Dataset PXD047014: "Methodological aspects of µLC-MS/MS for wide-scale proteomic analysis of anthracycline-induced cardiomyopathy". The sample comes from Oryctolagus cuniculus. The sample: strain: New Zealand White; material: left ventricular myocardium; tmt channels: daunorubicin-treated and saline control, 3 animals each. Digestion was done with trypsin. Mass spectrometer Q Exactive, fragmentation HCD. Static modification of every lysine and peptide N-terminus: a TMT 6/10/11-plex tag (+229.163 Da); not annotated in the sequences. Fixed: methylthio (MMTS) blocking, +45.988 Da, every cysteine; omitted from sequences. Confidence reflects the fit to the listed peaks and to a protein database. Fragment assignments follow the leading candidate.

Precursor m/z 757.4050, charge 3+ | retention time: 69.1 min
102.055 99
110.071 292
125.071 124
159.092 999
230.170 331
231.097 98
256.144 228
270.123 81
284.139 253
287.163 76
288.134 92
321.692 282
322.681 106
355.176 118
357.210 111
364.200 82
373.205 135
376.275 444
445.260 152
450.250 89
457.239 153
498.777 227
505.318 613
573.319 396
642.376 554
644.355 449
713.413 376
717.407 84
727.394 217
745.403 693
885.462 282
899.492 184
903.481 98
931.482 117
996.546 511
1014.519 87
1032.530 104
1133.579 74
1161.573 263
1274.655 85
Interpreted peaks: 376.28 (y1+ +K), 505.32 (y2+ +E), 642.38 (y3+ +H), 321.69 (y3++), 713.41 (y4+ +A), 357.21 (y4++), 899.49 (y5+ +W), 450.25 (y5++), 996.55 (y6+ +P), 498.78 (y6++), 445.26 (b3+ +SGA), 573.32 (b4+ +Q), 644.36 (b5+ +A), 745.40 (b6+ +T), 931.48 (b7+ +W), 1032.53 (b8+ +T), 1161.57 (b9+ +E), 1274.66 (b10+ +L), 727.39 (b6-H2O+), 1014.52 (b8-H2O+), 717.41 (a6+), 1133.58 (a9+), 231.10 (int TE), 256.14 (int PW-CO), 270.12 (int TW-H2O), 284.14 (int PW), 288.13 (int TW), 355.18 (int PWA), 102.06 (imm(E)), 110.07 (imm(H)), 159.09 (imm(W)), 230.17 (cleaved tag)
Matches:
  SGAQATWTELPWAHEK (prob. 0.99)
Molecular formula: C98[13C]8H158N24[15N]2O29 | Calculated mass: 2269.1897 Da | Bonds covered: 13 of 15 | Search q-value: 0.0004 | Protein match: Hemopexin (TRIM3, G1TVS4) | Protein positions: 385-400 | Protein's organism: Oryctolagus cuniculus | Residues whose order the peaks leave open: S1-A3